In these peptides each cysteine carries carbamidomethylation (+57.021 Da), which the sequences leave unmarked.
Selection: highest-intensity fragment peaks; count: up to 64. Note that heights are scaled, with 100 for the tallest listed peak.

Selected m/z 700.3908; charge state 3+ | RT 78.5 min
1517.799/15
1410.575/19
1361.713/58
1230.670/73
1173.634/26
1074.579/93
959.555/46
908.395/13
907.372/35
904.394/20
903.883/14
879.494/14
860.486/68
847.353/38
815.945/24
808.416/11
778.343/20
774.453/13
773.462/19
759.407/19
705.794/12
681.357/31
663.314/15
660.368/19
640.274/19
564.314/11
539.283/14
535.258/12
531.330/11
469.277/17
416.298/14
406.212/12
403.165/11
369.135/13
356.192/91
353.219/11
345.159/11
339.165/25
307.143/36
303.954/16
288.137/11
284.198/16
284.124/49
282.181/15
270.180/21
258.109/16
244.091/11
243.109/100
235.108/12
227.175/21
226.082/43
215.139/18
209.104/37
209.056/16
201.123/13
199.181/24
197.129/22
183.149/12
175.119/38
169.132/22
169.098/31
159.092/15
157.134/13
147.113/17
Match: NQLILGVMGVDVSLEDIKR
Conf.: very high
Calculated monoisotopic mass: 2098.1456 Da | Mass error: +2.4 ppm | Matched intensity: 57% | Protein: Voltage-dependent calcium channel subunit alpha-2/delta-1 (Cacna2d1, O08532) | Residues: 481-499 | Taxon: Mus musculus
Annotated peaks:
ion	m/z
y1	175.12
int(LI-CO)	199.18
int(SL)	201.12
b2-NH3	226.08
int(LI)	227.18
b2	243.11
int(LGV)	270.18
int(ILG)	284.20
int(GVM)	288.14
b3-NH3	339.17
int(GVMG)	345.16
b3	356.19
int(MGVD)	403.17
y3	416.30
b4	469.28
y4	531.33
y5	660.37
y12²⁺	681.36
y14²⁺	759.41
y15²⁺	815.95
y7	860.49
y8	959.56
y9	1074.58
y10	1173.63
y11	1230.67
y12	1361.71
y14	1517.80

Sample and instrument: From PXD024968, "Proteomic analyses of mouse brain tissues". The sample comes from Mus musculus. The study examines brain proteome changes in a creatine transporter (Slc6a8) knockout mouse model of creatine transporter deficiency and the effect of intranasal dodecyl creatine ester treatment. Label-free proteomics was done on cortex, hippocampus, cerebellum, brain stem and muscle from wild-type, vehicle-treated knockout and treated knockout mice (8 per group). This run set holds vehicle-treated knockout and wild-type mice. Tissue proteins run briefly into an SDS-PAGE gel, single band excised, trypsin digested; label-free shotgun LC-MS/MS on a Q Exactive HF; Mascot search against mouse SwissProt. Cleavage enzyme: trypsin. Which instrument and fragmentation? Q Exactive HF and HCD.